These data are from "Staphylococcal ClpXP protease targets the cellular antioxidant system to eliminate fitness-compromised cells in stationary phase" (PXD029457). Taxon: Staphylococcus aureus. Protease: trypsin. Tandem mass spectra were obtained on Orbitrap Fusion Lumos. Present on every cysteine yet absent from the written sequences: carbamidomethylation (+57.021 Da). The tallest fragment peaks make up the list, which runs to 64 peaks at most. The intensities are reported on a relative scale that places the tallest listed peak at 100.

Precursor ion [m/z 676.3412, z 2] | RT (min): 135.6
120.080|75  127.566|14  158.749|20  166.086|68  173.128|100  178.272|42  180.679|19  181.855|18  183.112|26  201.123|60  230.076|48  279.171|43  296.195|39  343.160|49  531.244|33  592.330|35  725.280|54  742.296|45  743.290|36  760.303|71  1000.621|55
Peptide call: NDLSNDTILSLF
Probability correct: 0.90
Precursor error: +0.8 ppm
Peptide ends: one end was not made by the enzyme
Order not shown by the fragments: N1-D2, S4-T7, I8-S10
What each peak is:
y1: 166.086
y2: 279.171
b2: 230.076
b3: 343.160
b7: 760.303
b7-H2O: 742.296
int. LS-CO: 173.128
int. LS-H2O: 183.112
int. LS: 201.123
immonium F: 120.080